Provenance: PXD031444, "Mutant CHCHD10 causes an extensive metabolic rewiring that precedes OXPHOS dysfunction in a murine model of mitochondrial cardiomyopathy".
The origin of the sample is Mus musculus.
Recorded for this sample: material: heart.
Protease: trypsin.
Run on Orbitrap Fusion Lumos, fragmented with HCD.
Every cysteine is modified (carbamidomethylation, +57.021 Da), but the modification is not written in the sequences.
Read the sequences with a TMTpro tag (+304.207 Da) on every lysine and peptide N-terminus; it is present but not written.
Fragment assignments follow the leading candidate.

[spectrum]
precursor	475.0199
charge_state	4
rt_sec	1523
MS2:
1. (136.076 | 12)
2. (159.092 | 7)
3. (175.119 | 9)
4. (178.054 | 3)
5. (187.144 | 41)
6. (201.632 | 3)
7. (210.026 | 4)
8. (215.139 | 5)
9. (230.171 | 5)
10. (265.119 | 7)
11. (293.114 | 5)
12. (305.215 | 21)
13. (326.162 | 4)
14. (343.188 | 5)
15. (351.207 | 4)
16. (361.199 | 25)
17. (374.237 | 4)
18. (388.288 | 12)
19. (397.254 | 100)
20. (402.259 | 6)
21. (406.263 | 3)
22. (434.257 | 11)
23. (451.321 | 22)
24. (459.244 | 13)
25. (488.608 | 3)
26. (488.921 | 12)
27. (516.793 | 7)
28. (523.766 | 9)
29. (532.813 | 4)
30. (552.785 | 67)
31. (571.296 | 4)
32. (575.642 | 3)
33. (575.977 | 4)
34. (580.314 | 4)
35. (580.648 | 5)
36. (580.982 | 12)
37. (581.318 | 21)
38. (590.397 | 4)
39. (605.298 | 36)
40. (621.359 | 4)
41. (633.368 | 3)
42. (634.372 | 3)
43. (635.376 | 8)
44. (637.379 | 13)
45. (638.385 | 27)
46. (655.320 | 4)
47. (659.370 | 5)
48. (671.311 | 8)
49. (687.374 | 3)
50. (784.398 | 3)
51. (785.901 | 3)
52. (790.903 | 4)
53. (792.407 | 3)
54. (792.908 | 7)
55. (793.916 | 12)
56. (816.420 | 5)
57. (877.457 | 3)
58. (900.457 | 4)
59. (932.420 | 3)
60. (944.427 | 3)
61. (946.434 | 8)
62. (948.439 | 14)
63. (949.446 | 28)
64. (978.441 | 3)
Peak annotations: imm. W (159.092), whole tag (305.215), y3 2+ (397.254), a1 (406.263), b1 (434.257), y1 (451.321), y9 3+ (488.608), y6 2+ (532.813), b7 2+ (552.785), y2-NH3 (590.397), b3-NH3 (687.374), b4-NH3 (816.420)
Matches:
1. ENREVGDWRK: very likely
Mods: only the fixed ones | Formula: C70[13C]14H135N21[15N]4O24 | Theoretical neutral mass: 1896.0463 Da | Cleavages seen: 4 of 9 | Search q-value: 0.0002 | Residues whose order the peaks leave open: N2-E4, V5-D7, W8-R9